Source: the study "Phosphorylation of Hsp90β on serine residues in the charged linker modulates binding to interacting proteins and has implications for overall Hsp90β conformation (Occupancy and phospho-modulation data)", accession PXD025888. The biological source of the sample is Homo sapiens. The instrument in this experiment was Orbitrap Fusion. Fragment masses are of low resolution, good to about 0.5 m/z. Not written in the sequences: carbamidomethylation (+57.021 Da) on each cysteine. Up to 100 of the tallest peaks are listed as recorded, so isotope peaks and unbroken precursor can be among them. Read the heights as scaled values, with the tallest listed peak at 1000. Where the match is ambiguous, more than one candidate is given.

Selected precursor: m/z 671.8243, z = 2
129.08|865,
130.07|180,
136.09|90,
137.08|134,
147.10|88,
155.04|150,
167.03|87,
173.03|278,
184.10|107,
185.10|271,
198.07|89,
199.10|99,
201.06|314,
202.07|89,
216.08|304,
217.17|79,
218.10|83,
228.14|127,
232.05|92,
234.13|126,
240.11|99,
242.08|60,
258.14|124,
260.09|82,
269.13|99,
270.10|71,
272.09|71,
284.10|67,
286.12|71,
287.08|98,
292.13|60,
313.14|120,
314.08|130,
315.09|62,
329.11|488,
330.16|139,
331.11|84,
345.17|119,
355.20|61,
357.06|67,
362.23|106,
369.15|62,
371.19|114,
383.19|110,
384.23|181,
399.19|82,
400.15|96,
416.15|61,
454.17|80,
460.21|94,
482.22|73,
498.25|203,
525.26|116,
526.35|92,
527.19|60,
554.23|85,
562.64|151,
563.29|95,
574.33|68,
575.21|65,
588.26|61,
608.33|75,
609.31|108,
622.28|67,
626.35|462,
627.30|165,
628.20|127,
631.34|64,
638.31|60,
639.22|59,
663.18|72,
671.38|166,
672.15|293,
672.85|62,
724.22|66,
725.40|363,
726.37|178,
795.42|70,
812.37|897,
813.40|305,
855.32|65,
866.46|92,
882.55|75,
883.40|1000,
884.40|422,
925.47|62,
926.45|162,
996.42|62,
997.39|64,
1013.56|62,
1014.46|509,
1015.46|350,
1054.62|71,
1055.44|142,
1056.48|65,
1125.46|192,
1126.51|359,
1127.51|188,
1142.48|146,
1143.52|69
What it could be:
1. AEQMASVQNAQR(+10) [99%]
Mods: a heavy SILAC label on R12 | Theoretical neutral mass: 1341.6335 Da | Share of listed intensity explained: 47% | Source protein: Tight junction protein 2 (TJP2, Q9UDY2) | Protein's organism: Homo sapiens | Precursor neutral mass: 1341.634 Da | Order taken from the database: A1-E2
Annotation: {"167.03": "y1-18", "173.03": "a2", "185.10": "y1", "201.06": "b2", "313.14": "y2", "329.11": "b3", "384.23": "y3", "460.21": "b4", "498.25": "y4", "608.33": "y5-18", "609.31": "y5-17", "626.35": "y5", "627.30": "y5+i", "725.40": "y6", "726.37": "y6+i", "795.42": "y7-17", "812.37": "y7", "813.40": "y7+i", "866.46": "y8-17", "883.40": "y8", "884.40": "y8+i", "996.42": "y9-18", "997.39": "y9-17", "1013.56": "b10-17", "1014.46": "y9", "1015.46": "y9+i", "1142.48": "y10", "1143.52": "y10+i"}